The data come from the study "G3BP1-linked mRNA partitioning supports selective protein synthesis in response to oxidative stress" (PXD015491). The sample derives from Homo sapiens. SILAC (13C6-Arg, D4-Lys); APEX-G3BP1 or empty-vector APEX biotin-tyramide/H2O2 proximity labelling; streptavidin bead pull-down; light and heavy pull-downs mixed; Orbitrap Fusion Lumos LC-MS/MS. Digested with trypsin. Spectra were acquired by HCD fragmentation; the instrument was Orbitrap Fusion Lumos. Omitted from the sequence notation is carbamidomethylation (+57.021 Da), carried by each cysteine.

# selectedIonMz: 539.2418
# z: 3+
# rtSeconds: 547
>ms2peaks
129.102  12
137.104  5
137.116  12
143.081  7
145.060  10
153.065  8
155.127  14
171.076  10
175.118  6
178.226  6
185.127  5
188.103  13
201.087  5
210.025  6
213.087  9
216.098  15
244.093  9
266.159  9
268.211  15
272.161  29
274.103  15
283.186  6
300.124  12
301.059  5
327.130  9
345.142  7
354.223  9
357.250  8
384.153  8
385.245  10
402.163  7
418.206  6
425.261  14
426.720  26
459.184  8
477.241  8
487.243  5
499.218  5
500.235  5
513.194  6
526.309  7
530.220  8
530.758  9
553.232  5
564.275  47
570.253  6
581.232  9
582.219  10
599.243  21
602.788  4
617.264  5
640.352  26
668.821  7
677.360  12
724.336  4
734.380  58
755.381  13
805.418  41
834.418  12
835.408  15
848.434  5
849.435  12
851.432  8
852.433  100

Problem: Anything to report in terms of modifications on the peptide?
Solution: Yes. The peptide carries the following: oxidation on M7 and a heavy SILAC label on K15.

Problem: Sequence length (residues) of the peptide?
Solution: Residues: 15.

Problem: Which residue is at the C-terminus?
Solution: Lysine, symbol K.

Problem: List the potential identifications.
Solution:
1. NTDQASM[+15.9949]PDNTAAQK[+8.0142]	99%

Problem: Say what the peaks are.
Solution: 137.116 = y1-H2O+; 143.081 = int(AA); 155.127 = y1+; 188.103 = a2+; 213.087 = int(PD); 216.098 = b2+; 244.093 = int(DQ); 266.159 = y2-NH3+; 283.186 = y2+; 327.130 = int(PDN); 345.142 = int(TDQ); 354.223 = y3+; 402.163 = int(DQAS); 418.206 = y8-NH3++; 425.261 = y4+; 426.720 = y8++; 459.184 = b4+; 499.218 = int(PDNTA); 500.235 = y9++; 513.194 = b5-NH3+; 526.309 = y5+; 530.220 = b5+; 570.253 = int(PDNTAA); 599.243 = b6-H2O+; 640.352 = y6+; 755.381 = y7+; 834.418 = y8-H2O+; 835.408 = y8-NH3+; 852.433 = y8+

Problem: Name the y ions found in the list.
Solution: y1, y2, y3, y4, y5, y6, y7, y8 and y9.

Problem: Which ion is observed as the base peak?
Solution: The peak at m/z 852.433 is assigned to y8+, which represents the last 8 residues (PDNTAAQK), charge 1+.

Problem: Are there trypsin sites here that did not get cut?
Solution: None.

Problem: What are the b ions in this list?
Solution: b2, b4 and b5.